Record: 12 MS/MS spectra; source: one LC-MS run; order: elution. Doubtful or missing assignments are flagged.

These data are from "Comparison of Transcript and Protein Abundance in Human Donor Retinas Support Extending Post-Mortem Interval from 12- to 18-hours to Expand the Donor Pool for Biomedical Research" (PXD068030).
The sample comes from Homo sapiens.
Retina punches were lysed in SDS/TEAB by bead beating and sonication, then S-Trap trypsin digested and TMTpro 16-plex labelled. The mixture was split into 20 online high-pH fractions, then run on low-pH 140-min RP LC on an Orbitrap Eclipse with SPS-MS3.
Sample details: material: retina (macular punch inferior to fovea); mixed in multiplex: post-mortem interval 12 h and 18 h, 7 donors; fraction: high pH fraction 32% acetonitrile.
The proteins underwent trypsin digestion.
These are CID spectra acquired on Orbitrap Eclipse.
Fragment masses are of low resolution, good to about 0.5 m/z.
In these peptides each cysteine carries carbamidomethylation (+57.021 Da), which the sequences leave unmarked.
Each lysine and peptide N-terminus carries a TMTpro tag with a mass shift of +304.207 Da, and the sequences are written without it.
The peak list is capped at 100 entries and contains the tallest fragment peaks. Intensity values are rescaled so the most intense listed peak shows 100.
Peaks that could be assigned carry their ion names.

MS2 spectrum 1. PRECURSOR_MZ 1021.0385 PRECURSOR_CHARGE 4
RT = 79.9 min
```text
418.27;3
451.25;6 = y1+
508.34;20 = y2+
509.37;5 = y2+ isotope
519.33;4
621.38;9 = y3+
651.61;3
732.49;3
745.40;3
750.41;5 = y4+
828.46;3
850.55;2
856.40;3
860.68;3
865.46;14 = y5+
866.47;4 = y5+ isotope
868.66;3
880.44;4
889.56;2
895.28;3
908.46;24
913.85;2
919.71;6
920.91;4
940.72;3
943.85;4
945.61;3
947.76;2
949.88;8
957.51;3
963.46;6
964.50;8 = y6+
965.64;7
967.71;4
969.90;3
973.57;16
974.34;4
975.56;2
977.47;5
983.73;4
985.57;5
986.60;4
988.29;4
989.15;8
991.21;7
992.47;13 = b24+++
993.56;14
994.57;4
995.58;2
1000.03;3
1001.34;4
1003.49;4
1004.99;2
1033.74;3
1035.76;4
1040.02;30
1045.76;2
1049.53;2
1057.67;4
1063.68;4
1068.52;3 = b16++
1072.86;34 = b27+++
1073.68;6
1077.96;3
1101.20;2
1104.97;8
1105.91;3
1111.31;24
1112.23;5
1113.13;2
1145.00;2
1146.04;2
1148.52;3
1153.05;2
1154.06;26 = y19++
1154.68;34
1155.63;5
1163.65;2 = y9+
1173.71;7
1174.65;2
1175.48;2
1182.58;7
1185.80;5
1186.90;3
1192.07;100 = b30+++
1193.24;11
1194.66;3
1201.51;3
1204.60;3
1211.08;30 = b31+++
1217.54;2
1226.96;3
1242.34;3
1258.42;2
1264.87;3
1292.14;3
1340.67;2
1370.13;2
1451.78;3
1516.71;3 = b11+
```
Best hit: WSGPLSLQEVDEQPQHPLHVTYAGAAVDELGK with an M+1 precursor
Reliability: 80%

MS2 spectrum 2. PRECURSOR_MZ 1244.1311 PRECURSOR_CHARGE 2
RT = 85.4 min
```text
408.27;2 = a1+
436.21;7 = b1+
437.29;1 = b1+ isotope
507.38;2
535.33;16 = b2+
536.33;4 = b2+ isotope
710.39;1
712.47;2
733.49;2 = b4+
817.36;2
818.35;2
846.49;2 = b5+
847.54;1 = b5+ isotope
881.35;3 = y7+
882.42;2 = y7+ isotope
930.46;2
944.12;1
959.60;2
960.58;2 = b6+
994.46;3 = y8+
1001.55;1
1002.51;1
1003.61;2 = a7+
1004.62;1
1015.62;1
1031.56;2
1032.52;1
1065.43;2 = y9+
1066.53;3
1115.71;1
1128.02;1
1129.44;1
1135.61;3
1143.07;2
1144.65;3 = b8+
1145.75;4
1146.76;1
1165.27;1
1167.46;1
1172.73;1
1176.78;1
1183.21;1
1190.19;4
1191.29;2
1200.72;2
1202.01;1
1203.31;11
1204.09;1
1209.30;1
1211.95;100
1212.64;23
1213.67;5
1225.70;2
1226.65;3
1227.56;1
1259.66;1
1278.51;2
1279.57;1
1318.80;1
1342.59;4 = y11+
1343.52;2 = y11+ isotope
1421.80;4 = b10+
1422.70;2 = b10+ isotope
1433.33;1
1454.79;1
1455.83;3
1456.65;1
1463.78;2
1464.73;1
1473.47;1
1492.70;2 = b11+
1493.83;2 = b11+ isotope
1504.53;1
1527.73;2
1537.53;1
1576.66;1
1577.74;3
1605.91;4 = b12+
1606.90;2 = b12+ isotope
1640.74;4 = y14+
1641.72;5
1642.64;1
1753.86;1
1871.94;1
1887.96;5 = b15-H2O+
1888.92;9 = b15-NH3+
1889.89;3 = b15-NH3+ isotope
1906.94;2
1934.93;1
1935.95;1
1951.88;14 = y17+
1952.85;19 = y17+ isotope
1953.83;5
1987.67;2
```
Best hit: MVPTINAINYALGNEM(ox)VCR with an M+1 precursor
Reliability: 85%
Other possibilities: MVPTINAIN(deam)YALGNEM(ox)VCR (confidence 15%)
The extra dalton could be deamidation or an isotope peak.
Protein: RPE-retinal G protein-coupled receptor (RGR, P47804)

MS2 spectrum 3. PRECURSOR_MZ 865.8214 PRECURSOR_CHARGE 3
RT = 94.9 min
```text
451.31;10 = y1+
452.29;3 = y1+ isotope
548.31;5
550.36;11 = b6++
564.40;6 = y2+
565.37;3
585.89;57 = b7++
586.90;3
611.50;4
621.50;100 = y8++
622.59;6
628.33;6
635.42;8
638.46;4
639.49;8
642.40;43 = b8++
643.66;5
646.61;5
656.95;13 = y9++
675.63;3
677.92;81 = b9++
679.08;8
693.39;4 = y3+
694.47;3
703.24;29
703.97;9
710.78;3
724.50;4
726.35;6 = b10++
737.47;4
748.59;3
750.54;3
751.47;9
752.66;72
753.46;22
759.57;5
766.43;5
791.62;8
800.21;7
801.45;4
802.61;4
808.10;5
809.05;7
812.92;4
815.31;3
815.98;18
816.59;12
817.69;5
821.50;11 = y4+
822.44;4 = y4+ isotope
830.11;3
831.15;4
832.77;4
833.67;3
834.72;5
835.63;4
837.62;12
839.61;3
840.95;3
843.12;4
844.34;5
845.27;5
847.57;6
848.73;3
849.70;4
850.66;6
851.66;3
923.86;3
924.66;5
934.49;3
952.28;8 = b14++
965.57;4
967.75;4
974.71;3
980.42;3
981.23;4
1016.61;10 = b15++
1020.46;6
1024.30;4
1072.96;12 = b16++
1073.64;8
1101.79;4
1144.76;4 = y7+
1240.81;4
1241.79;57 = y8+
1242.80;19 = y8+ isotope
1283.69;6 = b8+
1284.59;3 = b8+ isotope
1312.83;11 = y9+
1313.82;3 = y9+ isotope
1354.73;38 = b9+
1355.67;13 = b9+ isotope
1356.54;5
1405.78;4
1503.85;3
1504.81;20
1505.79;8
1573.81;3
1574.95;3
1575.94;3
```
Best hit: HSYFMEAIAPPLLQELK
Reliability: 99%
Precursor error: -0.2 ppm; Protein: Fatty acid synthase (FASN, P49327)

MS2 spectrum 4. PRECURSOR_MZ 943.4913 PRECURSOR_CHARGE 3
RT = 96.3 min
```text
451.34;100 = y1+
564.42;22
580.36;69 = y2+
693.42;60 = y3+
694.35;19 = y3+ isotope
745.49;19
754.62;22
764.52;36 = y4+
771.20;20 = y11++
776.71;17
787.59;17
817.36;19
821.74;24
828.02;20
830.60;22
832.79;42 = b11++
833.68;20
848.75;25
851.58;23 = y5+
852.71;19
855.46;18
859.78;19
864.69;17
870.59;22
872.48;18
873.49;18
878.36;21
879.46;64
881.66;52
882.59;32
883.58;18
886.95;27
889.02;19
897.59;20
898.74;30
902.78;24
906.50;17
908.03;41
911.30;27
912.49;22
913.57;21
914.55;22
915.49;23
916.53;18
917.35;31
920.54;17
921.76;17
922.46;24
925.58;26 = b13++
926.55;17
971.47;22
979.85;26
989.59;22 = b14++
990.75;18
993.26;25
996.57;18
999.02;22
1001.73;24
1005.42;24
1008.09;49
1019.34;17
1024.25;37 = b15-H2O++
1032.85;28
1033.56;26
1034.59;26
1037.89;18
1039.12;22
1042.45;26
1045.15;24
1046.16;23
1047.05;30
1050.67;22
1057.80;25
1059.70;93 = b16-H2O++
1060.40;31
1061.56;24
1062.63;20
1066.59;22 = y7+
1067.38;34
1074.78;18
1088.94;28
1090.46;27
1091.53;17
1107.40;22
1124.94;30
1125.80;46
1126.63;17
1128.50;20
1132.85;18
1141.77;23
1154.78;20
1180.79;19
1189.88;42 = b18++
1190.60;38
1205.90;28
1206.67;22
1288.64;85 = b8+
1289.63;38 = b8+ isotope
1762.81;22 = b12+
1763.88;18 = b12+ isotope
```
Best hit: LGVEN(deam)CYFPMFVSQSALEK
Reliability: 50%

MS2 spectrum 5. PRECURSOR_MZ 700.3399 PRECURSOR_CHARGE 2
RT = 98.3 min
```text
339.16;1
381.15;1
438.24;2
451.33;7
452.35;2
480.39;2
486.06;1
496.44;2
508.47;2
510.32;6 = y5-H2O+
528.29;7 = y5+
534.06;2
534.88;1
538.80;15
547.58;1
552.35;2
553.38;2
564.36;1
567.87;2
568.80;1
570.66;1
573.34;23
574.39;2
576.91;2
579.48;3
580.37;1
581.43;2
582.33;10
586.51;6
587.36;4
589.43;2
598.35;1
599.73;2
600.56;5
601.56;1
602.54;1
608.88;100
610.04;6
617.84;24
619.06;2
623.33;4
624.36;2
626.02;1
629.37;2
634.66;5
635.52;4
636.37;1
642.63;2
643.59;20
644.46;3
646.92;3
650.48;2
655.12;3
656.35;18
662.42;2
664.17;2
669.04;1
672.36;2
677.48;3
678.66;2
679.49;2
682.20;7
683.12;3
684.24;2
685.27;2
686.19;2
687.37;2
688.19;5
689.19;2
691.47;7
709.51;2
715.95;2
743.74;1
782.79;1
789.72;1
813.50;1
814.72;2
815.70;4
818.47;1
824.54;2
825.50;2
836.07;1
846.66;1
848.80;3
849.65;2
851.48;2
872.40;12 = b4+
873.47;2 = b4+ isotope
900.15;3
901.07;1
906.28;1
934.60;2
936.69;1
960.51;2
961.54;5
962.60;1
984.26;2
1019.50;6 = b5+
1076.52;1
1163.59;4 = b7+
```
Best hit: MCLYFGSAF
Reliability: 80%

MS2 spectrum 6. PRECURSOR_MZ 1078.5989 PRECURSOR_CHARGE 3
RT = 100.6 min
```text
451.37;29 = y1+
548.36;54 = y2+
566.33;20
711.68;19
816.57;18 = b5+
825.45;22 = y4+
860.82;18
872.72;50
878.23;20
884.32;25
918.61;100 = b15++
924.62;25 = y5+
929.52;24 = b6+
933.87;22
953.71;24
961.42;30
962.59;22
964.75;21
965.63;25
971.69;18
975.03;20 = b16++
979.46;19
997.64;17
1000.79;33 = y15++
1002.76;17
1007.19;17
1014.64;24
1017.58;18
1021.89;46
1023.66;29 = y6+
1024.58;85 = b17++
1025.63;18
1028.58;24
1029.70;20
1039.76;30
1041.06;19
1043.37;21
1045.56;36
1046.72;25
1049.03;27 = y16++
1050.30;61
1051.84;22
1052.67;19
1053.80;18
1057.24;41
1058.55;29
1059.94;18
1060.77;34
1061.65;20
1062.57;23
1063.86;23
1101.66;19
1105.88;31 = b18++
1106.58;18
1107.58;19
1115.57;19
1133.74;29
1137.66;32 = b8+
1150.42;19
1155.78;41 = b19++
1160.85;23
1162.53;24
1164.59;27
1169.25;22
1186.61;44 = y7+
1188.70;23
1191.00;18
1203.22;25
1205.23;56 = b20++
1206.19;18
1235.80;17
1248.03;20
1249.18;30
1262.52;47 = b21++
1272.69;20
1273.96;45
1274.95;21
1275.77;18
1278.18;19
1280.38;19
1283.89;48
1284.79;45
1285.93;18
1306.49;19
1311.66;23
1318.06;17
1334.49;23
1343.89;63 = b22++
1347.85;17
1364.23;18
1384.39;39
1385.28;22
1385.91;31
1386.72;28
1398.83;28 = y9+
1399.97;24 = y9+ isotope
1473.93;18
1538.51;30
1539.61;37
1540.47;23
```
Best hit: LVEGILHAPDAGWGN(deam)LVYVVNYPK
Reliability: 95%
Precursor error: -1.0 ppm; Protein: TAR DNA-binding protein 43 (TARDBP, Q13148)

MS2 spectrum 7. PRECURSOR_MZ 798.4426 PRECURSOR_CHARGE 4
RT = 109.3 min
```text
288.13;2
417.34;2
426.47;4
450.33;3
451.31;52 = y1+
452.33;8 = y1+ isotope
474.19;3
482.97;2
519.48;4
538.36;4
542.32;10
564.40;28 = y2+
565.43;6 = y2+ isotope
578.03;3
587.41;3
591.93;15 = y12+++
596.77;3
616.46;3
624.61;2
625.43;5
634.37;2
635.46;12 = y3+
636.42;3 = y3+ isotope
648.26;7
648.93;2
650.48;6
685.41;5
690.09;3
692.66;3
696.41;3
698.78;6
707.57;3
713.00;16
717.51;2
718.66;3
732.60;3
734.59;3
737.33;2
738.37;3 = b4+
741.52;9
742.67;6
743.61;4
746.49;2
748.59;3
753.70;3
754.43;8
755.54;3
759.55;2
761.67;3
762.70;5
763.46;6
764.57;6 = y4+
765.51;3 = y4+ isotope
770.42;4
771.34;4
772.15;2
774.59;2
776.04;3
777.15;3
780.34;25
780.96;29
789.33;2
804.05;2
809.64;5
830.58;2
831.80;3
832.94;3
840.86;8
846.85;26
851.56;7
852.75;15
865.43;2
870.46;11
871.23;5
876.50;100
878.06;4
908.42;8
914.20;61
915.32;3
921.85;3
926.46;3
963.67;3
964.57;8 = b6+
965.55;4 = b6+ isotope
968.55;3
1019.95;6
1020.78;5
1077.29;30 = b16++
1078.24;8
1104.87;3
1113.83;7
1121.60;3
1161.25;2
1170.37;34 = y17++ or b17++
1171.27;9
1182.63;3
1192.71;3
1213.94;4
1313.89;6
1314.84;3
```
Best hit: AFNTLLPNLEEIEHLNWSEALK with an M+1 precursor
Reliability: 98%
Protein: Rho GTPase-activating protein 5 (ARHGAP5, Q13017)

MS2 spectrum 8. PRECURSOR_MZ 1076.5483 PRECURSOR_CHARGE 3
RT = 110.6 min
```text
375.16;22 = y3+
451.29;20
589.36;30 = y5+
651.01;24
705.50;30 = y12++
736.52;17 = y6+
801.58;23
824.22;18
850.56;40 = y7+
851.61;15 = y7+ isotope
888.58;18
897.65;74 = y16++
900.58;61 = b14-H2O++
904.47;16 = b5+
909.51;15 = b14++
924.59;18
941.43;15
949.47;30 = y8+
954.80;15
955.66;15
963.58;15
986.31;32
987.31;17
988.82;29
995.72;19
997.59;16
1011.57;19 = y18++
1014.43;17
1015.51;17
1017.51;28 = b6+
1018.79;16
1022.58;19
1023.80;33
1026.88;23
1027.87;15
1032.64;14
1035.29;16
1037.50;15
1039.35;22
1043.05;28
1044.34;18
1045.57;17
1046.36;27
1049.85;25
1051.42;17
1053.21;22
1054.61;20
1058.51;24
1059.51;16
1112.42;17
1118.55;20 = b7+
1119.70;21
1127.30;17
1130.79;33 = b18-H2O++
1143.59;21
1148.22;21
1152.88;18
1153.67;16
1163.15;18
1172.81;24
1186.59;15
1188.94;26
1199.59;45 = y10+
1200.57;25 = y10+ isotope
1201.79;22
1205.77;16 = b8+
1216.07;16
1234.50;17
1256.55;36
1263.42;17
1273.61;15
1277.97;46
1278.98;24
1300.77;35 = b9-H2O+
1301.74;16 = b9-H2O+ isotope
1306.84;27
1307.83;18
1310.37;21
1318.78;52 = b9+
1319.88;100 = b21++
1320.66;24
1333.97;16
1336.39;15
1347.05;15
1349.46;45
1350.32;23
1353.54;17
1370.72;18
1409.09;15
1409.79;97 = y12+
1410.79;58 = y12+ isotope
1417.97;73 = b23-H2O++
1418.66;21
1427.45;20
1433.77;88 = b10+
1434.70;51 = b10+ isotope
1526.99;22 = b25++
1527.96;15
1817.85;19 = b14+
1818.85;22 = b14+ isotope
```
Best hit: FSMYALTSLDPASEPISYVNFTIAER with an M+1 precursor
Reliability: 99%
Protein: BBSome complex member BBS2 (BBS2, Q9BXC9)

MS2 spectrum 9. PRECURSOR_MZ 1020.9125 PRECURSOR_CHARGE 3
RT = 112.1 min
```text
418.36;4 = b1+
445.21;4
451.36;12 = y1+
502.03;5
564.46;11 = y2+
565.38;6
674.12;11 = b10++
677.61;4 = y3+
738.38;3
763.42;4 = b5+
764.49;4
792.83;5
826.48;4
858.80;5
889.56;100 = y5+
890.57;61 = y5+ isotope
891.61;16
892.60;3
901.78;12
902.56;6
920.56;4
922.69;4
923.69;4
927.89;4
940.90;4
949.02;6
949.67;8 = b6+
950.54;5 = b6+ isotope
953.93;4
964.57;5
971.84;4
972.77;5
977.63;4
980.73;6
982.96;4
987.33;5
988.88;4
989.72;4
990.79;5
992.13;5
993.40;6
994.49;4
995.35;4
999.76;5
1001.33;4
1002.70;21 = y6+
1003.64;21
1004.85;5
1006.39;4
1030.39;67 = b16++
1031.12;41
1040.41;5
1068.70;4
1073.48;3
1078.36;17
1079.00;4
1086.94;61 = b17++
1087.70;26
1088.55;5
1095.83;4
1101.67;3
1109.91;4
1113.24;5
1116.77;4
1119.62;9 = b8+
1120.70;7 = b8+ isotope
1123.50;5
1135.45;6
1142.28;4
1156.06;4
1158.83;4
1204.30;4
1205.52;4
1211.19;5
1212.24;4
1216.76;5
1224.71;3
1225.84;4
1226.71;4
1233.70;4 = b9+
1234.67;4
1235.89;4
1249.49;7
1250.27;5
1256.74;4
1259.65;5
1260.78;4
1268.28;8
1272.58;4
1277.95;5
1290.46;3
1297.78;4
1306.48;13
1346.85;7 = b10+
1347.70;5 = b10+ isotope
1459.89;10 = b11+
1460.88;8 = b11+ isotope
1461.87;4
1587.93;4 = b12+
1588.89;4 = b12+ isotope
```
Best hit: IGSSNWGLNLLQEENVIPDILK
Reliability: 99%
Precursor error: +0.1 ppm; Protein: Rapamycin-insensitive companion of mTOR (RICTOR, Q6R327)

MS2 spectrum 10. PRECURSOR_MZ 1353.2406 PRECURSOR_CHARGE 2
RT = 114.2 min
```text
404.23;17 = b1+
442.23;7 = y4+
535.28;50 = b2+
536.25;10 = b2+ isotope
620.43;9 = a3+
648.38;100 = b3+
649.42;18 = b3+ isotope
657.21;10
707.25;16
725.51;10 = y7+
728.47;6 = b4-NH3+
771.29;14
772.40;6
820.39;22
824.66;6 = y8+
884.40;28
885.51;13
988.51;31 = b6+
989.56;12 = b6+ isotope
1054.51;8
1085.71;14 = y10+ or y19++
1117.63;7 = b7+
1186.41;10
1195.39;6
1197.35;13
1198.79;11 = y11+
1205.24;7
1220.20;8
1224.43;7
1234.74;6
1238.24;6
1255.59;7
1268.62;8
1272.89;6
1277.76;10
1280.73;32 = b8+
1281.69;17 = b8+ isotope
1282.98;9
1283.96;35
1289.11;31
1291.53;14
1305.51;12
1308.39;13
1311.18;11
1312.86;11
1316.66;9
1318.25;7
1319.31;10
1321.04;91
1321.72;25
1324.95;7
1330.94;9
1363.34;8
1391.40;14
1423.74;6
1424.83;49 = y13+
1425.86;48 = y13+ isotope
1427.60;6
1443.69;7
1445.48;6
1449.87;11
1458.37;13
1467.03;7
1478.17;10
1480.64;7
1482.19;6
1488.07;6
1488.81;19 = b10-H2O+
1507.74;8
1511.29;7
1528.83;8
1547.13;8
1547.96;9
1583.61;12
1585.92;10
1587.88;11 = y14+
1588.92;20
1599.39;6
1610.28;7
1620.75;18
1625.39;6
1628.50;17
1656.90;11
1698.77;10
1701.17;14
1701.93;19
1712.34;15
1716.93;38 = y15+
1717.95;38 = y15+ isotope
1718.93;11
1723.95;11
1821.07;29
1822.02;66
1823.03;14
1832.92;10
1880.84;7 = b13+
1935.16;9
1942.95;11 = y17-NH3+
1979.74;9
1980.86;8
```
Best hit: VMIPQDEYPEINFVGLLIGPR with an M+1 precursor
Reliability: 99%
Protein: Splicing factor 1 (SF1, Q15637)

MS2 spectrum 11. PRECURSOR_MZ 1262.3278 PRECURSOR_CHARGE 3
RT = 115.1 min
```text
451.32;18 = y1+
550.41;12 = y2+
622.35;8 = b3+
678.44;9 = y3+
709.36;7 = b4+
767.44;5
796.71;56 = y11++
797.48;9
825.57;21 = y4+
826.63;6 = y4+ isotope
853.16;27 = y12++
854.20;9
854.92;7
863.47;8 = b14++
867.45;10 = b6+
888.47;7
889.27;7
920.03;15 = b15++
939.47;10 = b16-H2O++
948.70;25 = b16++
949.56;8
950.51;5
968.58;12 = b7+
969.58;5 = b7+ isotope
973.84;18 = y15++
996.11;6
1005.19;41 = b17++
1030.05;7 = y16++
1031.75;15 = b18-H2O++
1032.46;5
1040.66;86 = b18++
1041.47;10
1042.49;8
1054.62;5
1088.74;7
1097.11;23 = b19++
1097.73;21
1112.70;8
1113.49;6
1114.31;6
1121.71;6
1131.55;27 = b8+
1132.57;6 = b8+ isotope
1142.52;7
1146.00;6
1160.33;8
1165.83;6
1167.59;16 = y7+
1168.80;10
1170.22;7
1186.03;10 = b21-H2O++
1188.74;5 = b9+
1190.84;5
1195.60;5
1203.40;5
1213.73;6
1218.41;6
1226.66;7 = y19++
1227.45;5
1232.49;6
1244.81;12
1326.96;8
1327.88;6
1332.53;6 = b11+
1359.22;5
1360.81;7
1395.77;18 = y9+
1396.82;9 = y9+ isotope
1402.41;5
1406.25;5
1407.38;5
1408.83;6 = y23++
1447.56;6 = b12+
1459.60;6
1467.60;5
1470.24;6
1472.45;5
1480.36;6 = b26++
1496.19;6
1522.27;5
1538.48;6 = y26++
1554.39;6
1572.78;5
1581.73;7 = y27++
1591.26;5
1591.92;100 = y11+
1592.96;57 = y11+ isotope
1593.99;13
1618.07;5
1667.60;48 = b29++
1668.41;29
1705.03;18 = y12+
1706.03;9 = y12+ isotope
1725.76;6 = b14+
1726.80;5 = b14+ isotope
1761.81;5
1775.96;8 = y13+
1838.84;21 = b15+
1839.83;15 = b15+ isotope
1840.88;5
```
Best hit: SMVSSATYGGSDDYIGLALPVDINDIFQVK with an M+1 precursor
Reliability: 99%
Protein: Rapamycin-insensitive companion of mTOR (RICTOR, Q6R327)

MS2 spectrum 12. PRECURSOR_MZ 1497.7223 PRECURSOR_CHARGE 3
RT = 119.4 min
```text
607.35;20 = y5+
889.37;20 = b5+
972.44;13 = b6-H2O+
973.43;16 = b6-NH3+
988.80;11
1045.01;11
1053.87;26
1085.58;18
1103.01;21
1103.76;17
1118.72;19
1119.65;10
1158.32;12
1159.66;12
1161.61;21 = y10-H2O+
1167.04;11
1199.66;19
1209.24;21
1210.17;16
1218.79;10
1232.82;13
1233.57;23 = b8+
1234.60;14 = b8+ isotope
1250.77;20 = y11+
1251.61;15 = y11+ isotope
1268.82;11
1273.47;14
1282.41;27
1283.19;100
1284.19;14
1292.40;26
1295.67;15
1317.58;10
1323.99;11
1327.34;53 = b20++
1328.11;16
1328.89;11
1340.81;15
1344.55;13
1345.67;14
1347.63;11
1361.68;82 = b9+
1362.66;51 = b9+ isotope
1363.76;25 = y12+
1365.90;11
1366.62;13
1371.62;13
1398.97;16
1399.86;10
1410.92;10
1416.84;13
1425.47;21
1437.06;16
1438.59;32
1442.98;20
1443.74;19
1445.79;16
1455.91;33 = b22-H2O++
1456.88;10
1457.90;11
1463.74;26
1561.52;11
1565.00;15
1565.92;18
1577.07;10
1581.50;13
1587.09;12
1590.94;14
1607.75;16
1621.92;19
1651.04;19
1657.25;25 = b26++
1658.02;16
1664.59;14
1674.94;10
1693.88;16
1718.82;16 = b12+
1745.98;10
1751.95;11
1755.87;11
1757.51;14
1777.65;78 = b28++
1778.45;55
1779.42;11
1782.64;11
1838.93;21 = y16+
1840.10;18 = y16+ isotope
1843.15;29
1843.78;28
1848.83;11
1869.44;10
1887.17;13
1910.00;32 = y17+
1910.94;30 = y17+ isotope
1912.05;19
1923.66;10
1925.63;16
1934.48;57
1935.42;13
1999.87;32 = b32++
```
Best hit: PEETQTQDQPMEEEEVETFAFQAEIAQLMSLIINTF
Reliability: 90%
Precursor error: +2.1 ppm